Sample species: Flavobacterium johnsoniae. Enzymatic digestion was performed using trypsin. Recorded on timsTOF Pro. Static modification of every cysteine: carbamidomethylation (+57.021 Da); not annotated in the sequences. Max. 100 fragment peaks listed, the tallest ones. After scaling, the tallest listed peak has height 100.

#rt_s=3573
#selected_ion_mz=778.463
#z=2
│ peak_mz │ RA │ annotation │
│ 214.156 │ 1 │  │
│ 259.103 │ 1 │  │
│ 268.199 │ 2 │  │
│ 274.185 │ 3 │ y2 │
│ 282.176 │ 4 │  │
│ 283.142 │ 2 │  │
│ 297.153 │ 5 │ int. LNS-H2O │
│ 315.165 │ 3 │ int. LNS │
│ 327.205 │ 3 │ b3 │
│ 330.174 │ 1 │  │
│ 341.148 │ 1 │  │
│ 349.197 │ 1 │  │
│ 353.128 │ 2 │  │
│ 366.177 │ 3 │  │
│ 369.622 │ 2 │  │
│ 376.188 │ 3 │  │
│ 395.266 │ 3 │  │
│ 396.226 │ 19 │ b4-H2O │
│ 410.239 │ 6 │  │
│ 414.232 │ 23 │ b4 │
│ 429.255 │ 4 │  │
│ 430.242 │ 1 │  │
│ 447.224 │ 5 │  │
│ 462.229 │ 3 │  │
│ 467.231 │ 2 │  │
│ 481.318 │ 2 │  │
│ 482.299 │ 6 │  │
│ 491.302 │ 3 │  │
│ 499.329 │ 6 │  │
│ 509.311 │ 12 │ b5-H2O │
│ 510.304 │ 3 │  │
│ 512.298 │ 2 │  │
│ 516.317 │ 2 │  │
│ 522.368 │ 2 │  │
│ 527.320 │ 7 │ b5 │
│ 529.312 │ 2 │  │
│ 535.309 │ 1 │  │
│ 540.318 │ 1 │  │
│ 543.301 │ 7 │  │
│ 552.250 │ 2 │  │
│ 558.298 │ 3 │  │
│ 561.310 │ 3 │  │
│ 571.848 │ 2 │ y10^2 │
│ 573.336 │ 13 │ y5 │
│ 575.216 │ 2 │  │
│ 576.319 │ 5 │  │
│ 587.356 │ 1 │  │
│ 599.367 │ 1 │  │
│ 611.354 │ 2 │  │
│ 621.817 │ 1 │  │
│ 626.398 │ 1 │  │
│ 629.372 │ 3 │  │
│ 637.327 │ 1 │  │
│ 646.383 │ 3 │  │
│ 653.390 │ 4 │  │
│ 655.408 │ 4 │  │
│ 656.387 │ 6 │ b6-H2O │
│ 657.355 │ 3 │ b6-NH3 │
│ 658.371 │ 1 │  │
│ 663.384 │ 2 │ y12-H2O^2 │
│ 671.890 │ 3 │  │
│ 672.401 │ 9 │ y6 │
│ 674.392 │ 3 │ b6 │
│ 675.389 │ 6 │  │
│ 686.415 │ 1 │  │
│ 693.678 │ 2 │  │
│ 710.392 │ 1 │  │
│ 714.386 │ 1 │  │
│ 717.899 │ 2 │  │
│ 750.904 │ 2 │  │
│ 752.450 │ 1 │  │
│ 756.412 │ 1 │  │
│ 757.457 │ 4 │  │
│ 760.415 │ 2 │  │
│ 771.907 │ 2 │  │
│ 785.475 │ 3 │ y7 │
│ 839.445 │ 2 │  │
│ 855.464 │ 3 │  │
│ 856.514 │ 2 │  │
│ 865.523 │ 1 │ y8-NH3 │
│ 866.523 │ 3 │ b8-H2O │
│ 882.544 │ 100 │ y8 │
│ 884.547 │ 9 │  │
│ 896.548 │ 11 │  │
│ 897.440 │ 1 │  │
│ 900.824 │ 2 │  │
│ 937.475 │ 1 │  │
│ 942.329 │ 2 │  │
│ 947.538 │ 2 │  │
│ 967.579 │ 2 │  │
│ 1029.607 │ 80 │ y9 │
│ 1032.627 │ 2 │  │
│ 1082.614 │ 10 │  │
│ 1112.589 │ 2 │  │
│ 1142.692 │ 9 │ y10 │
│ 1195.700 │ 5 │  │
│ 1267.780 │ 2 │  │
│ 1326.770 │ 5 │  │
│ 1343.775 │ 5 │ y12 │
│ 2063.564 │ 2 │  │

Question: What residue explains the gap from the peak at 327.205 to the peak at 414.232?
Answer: Measured gap 87.027 versus residue mass 87.032: a match to serine (S).

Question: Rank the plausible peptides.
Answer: VLNSIFPLVALDVR
ID confidence: firm

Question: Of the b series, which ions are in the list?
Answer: b3, b4, b5 and b6.

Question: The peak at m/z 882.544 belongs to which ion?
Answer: That's y8 at m/z 882.544, in other words the last 8 residues (PLVALDVR), charge 1+.

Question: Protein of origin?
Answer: Short-chain dehydrogenase (SAMN05444388_10237, A0A1M5ICF3), residues 39 to 52 (not unique: other genes encoding it, 1).